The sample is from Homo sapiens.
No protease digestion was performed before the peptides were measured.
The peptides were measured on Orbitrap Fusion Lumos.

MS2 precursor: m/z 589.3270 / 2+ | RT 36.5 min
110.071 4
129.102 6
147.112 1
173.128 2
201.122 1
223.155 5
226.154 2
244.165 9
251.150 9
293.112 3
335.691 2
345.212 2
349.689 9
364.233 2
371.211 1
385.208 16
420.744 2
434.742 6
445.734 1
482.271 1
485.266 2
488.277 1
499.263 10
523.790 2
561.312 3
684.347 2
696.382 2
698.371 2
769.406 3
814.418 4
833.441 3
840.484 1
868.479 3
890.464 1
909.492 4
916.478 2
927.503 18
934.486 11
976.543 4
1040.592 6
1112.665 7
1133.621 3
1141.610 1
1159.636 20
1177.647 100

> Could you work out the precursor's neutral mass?
From (m/z − 1.00728) × 2 we get 1176.639 Da.

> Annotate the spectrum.
110.071 imm H | 129.102 y1-18 | 147.112 y1 | 223.155 a2 | 226.154 y2-18 | 244.165 y2 | 251.150 b2 | 345.212 y3 | 364.233 b3 | 482.271 y4 | 696.382 b6 | 814.418 y7 | 833.441 b7 | 909.492 y8-18 | 916.478 b8-18 | 927.503 y8 | 934.486 b8 | 1040.592 y9 | 1177.647 parent

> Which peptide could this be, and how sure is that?
HLINAFHTPK
ID confidence: very strong
Further peaks fit a co-eluting peptide: RLYQHAVEY [z=2] - 561.312 b4 | 698.371 b5 | 769.406 b6 | 868.479 b7